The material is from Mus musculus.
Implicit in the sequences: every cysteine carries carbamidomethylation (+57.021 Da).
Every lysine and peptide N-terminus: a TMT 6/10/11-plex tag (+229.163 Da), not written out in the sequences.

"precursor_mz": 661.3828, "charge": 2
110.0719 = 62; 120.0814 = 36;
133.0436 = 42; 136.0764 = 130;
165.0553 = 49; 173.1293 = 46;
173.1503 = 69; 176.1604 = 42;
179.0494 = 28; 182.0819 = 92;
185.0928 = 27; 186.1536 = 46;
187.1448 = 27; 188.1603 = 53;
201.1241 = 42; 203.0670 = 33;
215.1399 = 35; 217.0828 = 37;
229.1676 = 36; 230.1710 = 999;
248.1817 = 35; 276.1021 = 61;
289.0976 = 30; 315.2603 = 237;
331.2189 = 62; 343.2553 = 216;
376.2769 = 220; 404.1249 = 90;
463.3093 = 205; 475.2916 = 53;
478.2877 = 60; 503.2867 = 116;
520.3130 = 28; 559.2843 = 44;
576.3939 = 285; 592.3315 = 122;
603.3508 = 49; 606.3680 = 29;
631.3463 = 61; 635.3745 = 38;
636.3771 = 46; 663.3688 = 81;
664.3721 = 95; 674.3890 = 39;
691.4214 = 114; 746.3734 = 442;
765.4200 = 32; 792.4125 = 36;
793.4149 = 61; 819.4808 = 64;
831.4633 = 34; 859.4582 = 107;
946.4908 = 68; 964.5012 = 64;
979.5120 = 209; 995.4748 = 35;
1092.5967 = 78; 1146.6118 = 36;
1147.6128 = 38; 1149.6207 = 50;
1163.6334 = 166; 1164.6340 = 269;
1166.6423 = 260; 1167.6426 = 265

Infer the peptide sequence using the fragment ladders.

With a charge of 2+, the precursor at m/z 661.3828 amounts to 1320.751 Da as a neutral molecule.

y ladder, read from the C-terminal end, beginning with water plus a proton (19.018):
y1 376.2769: +357.2591 = K(+229.16)
y2 463.3093: +87.0324 = S
y3 576.3939: +113.0846 = L/I
y4 691.4214: +115.0275 = maybe D
y5 819.4808: +128.0594 = Q
y6 979.5120: +160.0312 = C(+57.02)
Whole peptide (MH+) minus the last y ion: 342.25 = L/I with the terminal +229.16

b-ion ladder, read starting at the N-terminus, from a single proton (1.007):
b1 343.2553: +342.2480 = L/I with the terminal +229.16
b2 503.2867: +160.0314 = C(+57.02)
b3 631.3463: +128.0596 = Q
b4 746.3734: +115.0271 = maybe D
b5 859.4582: +113.0848 = L/I
b6 946.4908: +87.0326 = S
Spacing between the final b ion and MH+ minus water: 357.26 = K(+229.16)

Sequence with mass gaps: LCQ[115.0271 Da]LSK. Any L could be I.

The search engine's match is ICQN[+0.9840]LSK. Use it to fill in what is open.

115.0271 Da is N[+0.9840], whose residues add up to 115.027.
Calculated mass 1320.748 Da; observed 1320.751 Da.

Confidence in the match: very high
Fragment annotation:
ion	m/z
intact tag	230.17
b_4	746.37
y_3	576.39
a_1	315.26
y_1	376.28
b_1	343.26
y_6	979.51
y_2	463.31
b_2	503.29
y_4	691.42
b_5	859.46
int CQN[+0.9840]	404.12
b_6	946.49
y_5	819.48
b_3	631.35
a_2	475.29
a_3	603.35
imm C(cam)	133.04
y_4-NH3	674.39
a_5	831.46